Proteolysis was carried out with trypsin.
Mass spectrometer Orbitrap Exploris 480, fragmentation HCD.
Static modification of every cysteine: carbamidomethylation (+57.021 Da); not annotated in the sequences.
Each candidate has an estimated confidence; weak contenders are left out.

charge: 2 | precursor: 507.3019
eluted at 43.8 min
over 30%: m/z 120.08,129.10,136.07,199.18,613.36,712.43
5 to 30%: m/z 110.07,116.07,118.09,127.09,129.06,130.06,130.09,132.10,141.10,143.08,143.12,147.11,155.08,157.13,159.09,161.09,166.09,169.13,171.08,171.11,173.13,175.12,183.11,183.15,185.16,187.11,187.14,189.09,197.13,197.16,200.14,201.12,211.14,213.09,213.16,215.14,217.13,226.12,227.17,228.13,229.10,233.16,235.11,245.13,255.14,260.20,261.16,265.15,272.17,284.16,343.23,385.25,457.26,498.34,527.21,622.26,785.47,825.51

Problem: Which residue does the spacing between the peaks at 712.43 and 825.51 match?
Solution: The spacing of 113.08 matches leucine or isoleucine (L/I), whose residue mass is 113.08.

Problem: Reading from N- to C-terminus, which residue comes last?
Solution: Arginine (R)

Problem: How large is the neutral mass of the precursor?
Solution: Take the m/z, subtract 1.00728, multiply what remains by 2, and you get 1012.589 Da.

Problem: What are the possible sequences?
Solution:
1) STLVDLLPR (99%)

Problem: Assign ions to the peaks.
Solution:
175.12,y1
272.17,y2
385.25,y3
498.34,y4
613.36,y5
712.43,y6
825.51,y7
189.09,b2
255.14,y2-NH3
171.08,b2-H2O
284.16,b3-H2O
161.09,a2